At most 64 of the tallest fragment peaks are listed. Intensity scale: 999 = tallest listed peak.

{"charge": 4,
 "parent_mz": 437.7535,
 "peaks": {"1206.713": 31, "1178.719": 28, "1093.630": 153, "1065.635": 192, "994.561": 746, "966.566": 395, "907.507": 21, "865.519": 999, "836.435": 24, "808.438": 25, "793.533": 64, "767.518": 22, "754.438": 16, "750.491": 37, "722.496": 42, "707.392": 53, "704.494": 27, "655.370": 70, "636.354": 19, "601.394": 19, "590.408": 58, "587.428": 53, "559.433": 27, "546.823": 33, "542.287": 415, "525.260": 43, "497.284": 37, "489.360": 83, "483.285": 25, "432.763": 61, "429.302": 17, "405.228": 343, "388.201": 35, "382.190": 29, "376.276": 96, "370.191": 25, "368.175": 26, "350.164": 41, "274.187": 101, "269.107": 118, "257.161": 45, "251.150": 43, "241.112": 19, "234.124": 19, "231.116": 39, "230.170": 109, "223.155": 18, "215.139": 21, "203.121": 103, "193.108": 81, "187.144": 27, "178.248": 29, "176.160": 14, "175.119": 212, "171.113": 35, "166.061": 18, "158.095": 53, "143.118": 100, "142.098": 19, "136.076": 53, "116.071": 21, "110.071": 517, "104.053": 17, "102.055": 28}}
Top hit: (+229.16)-K(+229.16)YDEVLHMVR (99%)
Elemental formula: C73[13C]8H132N18[15N]2O20S; Calculated monoisotopic mass: 1746.9857 Da; Intensity explained: 81%; Cleavages seen: 9 of 9; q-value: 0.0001; Protein: Coatomer subunit alpha (COPA, P53621); Location: 607-616; Organism: Homo sapiens; Neutral mass: 1746.985 Da
Peak annotations: 175.119 -> y1 | 274.187 -> y2 | 405.228 -> y3 | 542.287 -> y4 | 655.370 -> y5 | 754.438 -> y6 | 587.428 -> b1 | 750.491 -> b2 | 865.519 -> b3 | 994.561 -> b4 | 1093.630 -> b5 | 1206.713 -> b6 | 257.161 -> y2-17 | 388.201 -> y3-17 | 525.260 -> y4-17 | 559.433 -> a1 | 722.496 -> a2 | 966.566 -> a4 | 1065.635 -> a5 | 1178.719 -> a6 | 203.121 -> MV-28 internal | 223.155 -> LH-28 internal | 231.116 -> MV internal | 241.112 -> HM-28 internal | 251.150 -> LH internal | 269.107 -> HM internal | 368.175 -> HMV internal | 382.190 -> LHM internal | 102.055 -> imm E | 104.053 -> imm M | 110.071 -> imm H | 136.076 -> imm Y | 230.170 -> whole tag

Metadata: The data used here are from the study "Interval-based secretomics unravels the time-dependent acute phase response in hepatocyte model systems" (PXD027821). The origin of the sample is Homo sapiens. The proteins had been digested by trypsin. Run on Q Exactive.